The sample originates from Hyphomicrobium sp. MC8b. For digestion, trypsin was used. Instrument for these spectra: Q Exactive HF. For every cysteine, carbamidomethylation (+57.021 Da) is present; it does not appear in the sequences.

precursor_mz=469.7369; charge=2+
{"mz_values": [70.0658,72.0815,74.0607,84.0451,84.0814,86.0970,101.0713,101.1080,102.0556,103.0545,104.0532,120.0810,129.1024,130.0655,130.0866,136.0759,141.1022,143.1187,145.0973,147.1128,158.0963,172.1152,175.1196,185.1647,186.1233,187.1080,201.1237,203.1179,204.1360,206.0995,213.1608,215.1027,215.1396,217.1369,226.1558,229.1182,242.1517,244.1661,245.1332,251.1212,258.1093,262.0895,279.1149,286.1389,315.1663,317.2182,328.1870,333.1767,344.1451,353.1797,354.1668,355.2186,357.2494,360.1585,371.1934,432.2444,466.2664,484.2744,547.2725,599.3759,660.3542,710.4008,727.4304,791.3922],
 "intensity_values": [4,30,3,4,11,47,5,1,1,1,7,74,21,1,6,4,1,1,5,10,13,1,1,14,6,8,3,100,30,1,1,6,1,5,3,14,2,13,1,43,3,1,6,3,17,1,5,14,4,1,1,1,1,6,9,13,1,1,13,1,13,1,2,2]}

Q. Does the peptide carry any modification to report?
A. No, there is none to report.

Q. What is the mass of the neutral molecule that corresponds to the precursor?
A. M = (m/z − 1.00728) × 2 = 937.459 Da.

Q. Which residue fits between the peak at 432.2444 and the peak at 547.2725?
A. For a gap of 115.0281, the match is aspartate (D), with residue mass 115.0269.

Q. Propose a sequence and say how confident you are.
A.
- FMIDVEGK (confidence 0.99)

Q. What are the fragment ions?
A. 120.08 is imm(F), 86.10 is imm(L/I), 251.12 is a2, 204.14 is y2, 72.08 is imm(V), 129.10 is y1-H2O, 315.17 is y3-H2O, 333.18 is y3, 229.12 is int. ID, 432.24 is y4, 660.35 is y6, 547.27 is y5, 84.08 is imm(K-NH3), 147.11 is y1, 187.11 is y2-NH3, 104.05 is imm(M), 360.16 is int. MID, 130.09 is y1-NH3, 279.11 is b2, 186.12 is y2-H2O, 215.10 is int. DV, 217.14 is int. MI-CO, 328.19 is int. IDV, 84.05 is imm(E-H2O), 344.15 is int. DVE, 286.14 is int. VEG, 201.12 is int. ID-CO, 791.39 is y7, 102.06 is imm(E), 245.13 is int. MI, 101.11 is imm(K)

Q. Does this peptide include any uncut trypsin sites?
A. None present.

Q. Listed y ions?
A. y1, y2, y3, y4, y5, y6 and y7.